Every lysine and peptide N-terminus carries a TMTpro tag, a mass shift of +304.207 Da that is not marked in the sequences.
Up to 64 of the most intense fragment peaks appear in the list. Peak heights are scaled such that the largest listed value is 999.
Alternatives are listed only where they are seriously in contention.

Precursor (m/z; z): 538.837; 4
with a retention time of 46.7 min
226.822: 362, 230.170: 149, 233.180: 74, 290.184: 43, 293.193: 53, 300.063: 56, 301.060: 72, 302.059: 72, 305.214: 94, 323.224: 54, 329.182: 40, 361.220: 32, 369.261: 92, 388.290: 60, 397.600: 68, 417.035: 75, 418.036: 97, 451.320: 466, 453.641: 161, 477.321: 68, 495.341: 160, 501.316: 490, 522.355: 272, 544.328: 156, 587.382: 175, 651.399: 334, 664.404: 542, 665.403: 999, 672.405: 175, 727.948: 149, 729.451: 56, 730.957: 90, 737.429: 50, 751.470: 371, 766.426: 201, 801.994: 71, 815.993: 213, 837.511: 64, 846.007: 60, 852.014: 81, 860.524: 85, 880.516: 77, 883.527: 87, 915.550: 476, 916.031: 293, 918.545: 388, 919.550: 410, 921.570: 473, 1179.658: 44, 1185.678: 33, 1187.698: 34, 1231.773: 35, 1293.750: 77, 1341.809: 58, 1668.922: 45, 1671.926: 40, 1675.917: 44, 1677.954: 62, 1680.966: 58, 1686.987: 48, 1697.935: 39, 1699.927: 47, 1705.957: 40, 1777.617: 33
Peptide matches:
1. KLRPSPVDEAK | 99%
Elemental formula: C78[13C]21H169N19[15N]6O26
Intensity explained: 31%
Bond coverage: 6 of 10
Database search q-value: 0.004
Measured neutral mass: 2151.319 Da
Residues whose order the peaks leave open: L2-S5, P6-V7
Ion assignments:
305.214 cleaved tag
369.261 b1++
397.600 b5+++
451.320 y1
495.341 b3-NH3++
501.316 b8+++
522.355 y2
544.328 b9+++
587.382 b5-NH3++
651.399 y3
751.470 b8++
766.426 y4
815.993 b9++

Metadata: Peptides were generated by digestion with trypsin. The experiment used Orbitrap Fusion Lumos as its mass spectrometer.